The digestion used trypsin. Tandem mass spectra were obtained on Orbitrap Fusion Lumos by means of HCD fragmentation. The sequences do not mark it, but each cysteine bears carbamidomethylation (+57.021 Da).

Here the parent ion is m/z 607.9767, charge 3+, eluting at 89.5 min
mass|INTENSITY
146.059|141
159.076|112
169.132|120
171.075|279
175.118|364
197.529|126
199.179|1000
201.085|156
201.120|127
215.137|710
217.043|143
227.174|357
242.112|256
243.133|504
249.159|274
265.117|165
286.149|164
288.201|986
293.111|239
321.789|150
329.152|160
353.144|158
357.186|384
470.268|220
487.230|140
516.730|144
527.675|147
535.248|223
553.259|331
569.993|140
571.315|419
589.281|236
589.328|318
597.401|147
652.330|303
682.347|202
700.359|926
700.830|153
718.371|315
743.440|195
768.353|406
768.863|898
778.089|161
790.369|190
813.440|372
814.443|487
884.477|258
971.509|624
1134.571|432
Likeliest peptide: STAESIVYSALETLAQ[-17.0265]R
Match confidence: medium
Runners-up: none
Observed mass: 1820.908 Da
Assignments: 700.359 y6, 971.509 y9, 1134.571 y10, 571.315 y5, 357.186 y3, 813.440 y7, 175.118 y1, 171.075 b2-H2O, 884.477 y8, 242.112 b3-H2O, 589.281 b6, 470.268 y4, 682.347 y6-H2O, 286.149 y2